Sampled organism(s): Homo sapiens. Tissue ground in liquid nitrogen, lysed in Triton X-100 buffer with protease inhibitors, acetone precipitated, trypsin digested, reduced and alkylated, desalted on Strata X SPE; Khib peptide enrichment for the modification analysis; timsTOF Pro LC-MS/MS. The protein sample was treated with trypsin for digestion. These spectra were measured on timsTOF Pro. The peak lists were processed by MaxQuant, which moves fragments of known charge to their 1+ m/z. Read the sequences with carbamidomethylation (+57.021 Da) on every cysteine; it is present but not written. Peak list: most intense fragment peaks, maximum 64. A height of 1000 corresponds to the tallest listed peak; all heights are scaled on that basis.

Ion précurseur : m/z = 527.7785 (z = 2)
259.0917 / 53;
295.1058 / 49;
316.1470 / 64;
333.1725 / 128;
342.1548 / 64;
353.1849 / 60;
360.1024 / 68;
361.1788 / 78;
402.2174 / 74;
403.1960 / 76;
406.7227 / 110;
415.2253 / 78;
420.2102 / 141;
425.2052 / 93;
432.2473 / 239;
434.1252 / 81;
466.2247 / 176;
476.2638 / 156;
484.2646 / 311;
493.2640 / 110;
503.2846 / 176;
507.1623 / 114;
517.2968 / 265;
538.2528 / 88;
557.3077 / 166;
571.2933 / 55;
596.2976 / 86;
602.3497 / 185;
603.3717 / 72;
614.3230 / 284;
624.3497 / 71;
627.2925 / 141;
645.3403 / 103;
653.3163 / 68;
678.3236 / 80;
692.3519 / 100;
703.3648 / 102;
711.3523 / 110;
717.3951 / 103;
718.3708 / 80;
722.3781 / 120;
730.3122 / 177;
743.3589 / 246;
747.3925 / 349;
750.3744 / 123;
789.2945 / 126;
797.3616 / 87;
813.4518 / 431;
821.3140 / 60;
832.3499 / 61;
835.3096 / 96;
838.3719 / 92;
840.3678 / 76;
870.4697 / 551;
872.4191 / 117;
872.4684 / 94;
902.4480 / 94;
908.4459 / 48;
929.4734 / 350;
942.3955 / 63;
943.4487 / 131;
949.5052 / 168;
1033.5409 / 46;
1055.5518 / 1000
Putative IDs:
1. SPGPNVAVN(deam)AK, probability 85%
2. anything else, probability 15%
Calculated mass: 1053.5455 Da | Precursor mass error: -2.9 ppm | Intensity explained: 25% | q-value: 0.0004
Assignments:
259.0917 / 53 <?>;
295.1058 / 49 <?>;
316.1470 / 64 <y3-NH3>;
333.1725 / 128 <y3>;
342.1548 / 64 <?>;
353.1849 / 60 <?>;
360.1024 / 68 <?>;
361.1788 / 78 <?>;
402.2174 / 74 <?>;
403.1960 / 76 <?>;
406.7227 / 110 <?>;
415.2253 / 78 <y4-NH3>;
420.2102 / 141 <?>;
425.2052 / 93 <?>;
432.2473 / 239 <y4>;
434.1252 / 81 <?>;
466.2247 / 176 <?>;
476.2638 / 156 <?>;
484.2646 / 311 <y10++>;
493.2640 / 110 <?>;
503.2846 / 176 <y5>;
507.1623 / 114 <?>;
517.2968 / 265 <?>;
538.2528 / 88 <?>;
557.3077 / 166 <?>;
571.2933 / 55 <?>;
596.2976 / 86 <?>;
602.3497 / 185 <y6>;
603.3717 / 72 <?>;
614.3230 / 284 <?>;
624.3497 / 71 <?>;
627.2925 / 141 <?>;
645.3403 / 103 <?>;
653.3163 / 68 <?>;
678.3236 / 80 <?>;
692.3519 / 100 <?>;
703.3648 / 102 <?>;
711.3523 / 110 <?>;
717.3951 / 103 <?>;
718.3708 / 80 <?>;
722.3781 / 120 <b8>;
730.3122 / 177 <?>;
743.3589 / 246 <?>;
747.3925 / 349 <?>;
750.3744 / 123 <?>;
789.2945 / 126 <?>;
797.3616 / 87 <?>;
813.4518 / 431 <y8>;
821.3140 / 60 <?>;
832.3499 / 61 <?>;
835.3096 / 96 <?>;
838.3719 / 92 <?>;
840.3678 / 76 <?>;
870.4697 / 551 <y9>;
872.4191 / 117 <?>;
872.4684 / 94 <?>;
902.4480 / 94 <?>;
908.4459 / 48 <b10>;
929.4734 / 350 <?>;
942.3955 / 63 <?>;
943.4487 / 131 <?>;
949.5052 / 168 <?>;
1033.5409 / 46 <?>;
1055.5518 / 1000 <?>